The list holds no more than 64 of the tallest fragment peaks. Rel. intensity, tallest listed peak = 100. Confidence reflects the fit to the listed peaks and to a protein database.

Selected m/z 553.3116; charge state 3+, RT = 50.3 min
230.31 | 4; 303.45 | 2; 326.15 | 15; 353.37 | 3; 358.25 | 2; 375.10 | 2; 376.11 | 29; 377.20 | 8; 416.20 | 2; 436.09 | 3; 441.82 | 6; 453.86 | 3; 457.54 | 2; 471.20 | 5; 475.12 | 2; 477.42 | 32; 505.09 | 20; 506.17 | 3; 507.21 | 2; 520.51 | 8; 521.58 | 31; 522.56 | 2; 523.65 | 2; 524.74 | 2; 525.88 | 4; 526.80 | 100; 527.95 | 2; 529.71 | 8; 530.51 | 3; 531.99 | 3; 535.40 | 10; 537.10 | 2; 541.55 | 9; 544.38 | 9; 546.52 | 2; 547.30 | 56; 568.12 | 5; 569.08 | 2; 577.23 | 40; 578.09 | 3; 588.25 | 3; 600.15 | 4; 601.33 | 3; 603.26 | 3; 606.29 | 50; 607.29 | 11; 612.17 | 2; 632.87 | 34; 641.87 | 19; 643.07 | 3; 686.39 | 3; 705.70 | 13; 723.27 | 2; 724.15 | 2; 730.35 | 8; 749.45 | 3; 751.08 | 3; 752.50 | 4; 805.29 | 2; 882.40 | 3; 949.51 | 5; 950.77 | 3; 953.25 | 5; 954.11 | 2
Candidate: (+229.16)-ADPSPNAAVTEK(+229.16), 0.99
Modified residues: a TMT 6/10/11-plex tag on the N-terminus and a TMT 6/10/11-plex tag on K12
Monoisotopic mass: 1656.9088 Da
Error: +2.5 ppm
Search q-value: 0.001
Neutral mass: 1656.913 Da
Order not shown by the fragments: A1-D2, P3-S4, P5-A7
Fragment assignments: 376.11: y1 | 505.09: y2 | 606.29: y3 | 529.71: y8++ | 416.20: b2 | 600.15: b4 | 882.40: b7 | 953.25: b8 | 477.42: b8++ | 526.80: b9++ | 577.23: b10++ | 641.87: b11++ | 588.25: y3-H2O | 632.87: b11-H2O++ | 547.30: precursor-H2O+++ | 377.20: y1 13C | 506.17: y2 13C | 607.29: y3 13C | 954.11: b8 13C

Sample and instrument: Species listed for the study: Homo sapiens and Mus musculus. The sample: material: hippocampus; tmt channels: Ubqln2 knockout and wild type littermates mixed; method: TMT10-plex SPS-MS3, Orbitrap Fusion; fraction: 9. Digestion enzyme: trypsin. Which fragmentation method? CID. Fragments were measured at unit resolution, so match them within 0.5 m/z.